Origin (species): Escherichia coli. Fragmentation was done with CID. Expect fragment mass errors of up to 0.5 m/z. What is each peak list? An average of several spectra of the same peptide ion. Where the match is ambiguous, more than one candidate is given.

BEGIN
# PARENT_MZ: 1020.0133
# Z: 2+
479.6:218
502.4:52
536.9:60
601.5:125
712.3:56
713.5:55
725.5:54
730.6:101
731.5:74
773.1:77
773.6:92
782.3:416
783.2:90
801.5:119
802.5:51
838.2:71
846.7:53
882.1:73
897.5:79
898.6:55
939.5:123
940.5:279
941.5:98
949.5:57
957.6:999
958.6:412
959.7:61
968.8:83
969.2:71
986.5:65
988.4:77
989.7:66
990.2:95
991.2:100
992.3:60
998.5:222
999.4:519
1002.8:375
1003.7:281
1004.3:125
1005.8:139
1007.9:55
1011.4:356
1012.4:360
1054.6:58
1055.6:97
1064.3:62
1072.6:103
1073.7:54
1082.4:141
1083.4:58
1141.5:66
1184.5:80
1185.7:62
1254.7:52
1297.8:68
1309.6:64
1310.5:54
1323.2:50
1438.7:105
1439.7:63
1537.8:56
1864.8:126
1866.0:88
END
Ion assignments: y4 (502.4), y6 (730.6), y8 (957.6), y8(2+) (479.6), y9 (1072.6), y9(2+) (536.9), y13(2+) (782.3), y14(2+) (846.7), y15(2+) (882.1), b6 (725.5), b9 (1082.4), b11 (1309.6), b12 (1438.7), b13 (1537.8), b16 (1864.8), y6-18 (712.3), y8-17 (940.5), y9-17 (1055.6), y10-17 (1184.5), y11-17 (1297.8), y13-18(2+) (773.1), b8-18 (949.5), y5 or y10(2+) (601.5), y8-18 or a8 (939.5), p-18(2+) (1011.4), y8-17 M+1 (941.5), y8 M+1 (958.6), y9 M+1 (1073.7), b9 M+1 (1083.4), y10-17 M+1 (1185.7), b11 M+1 (1310.5), b12 M+1 (1439.7), b16 M+1 (1866.0)
Best candidate: YIAETFLEDAREVNNVR (almost certain)
Mods: none
Molecular formula: C89H139N25O30
Matched intensity: 56%
Order not fixed by the main ion series: Y1-I2, T5-F6, L7-E8, A10-R11, N14-V16